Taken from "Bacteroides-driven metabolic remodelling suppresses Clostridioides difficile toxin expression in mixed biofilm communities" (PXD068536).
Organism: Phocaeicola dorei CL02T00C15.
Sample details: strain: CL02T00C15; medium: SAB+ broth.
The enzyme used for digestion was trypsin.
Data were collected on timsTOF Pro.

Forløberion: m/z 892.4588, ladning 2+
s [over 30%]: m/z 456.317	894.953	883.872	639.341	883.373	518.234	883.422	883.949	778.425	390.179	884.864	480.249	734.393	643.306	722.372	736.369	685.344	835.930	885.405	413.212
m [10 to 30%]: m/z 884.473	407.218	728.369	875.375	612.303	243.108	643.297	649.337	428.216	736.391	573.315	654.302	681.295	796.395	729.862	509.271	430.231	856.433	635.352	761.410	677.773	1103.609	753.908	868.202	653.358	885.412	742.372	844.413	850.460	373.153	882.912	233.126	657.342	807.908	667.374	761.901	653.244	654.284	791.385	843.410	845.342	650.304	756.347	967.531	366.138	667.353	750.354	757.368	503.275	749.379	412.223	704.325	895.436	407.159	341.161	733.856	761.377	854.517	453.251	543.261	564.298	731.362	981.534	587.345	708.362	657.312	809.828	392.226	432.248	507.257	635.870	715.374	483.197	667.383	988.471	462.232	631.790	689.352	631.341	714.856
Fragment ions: 456.317 -> y4, 1103.609 -> y10, 243.108 -> b2, 390.179 -> b3, 518.234 -> b4, 681.295 -> b5, 689.352 -> y12-NH3++, 373.153 -> b3-NH3, 883.949 -> precursor-NH3++
Call: NQFQYSSTMQIPVLK
Certainty: 0.90
Mods: none
Calculated mass: 1782.8975 Da
Error: +3.1 ppm
Intensity explained: 14%
Order taken from the database: N1-Q2, S6-I11, P12-K15